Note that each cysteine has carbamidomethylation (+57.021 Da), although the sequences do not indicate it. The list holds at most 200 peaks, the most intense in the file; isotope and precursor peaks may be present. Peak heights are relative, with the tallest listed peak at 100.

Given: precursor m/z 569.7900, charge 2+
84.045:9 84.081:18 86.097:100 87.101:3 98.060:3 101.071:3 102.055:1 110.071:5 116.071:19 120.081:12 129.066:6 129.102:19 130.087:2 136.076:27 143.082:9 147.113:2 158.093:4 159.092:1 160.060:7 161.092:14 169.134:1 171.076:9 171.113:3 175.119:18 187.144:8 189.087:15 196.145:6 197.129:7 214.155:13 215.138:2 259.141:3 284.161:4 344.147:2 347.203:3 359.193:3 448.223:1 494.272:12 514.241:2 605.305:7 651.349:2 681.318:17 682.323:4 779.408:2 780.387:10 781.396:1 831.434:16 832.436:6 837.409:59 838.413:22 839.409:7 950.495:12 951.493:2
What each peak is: immonium E-H2O at 84.045; immonium L/I at 86.097; immonium L/I isotope at 87.101; immonium E at 102.055; immonium F at 120.081; y1-NH3 at 158.093; a2 at 161.092; b2-H2O at 171.076; int IG at 171.113; y1 at 175.119; int TI-CO at 187.144; b2 at 189.087; int TI-H2O at 197.129; int TI at 215.138; y2-NH3 at 259.141; b3-H2O at 284.161; b4 at 359.193; y5 at 681.318; y5 isotope at 682.323; y6 at 780.387; y6 isotope at 781.396; y7 at 837.409; y7 isotope at 838.413; y7 2nd isotope at 839.409; y8 at 950.495; y8 isotope at 951.493
Candidate peptides:
  STIGVEFQ(+0.98)TR - 95%
PTMs: deamidation on Q8; Molecular formula: C49H79N13O18; Calculated mass: 1137.5666 Da; Mass error: -1.0 ppm; Intensity explained: 64%; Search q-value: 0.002; Precursor neutral mass: 1137.565 Da

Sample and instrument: Organism(s): Arabidopsis thaliana. Recorded for this sample: strain: Col-0; material: roots; treatment: naphthyl acetic acid; dose: 5 µM; time: 3 days after treatment (17 days growth); medium: 0.3x Murashige and Skoog, 1% sucrose, liquid; extract: anti-GFP co-immunoprecipitation of crosslinked microsomes. Proteolysis was carried out with trypsin. Recorded on Q Exactive.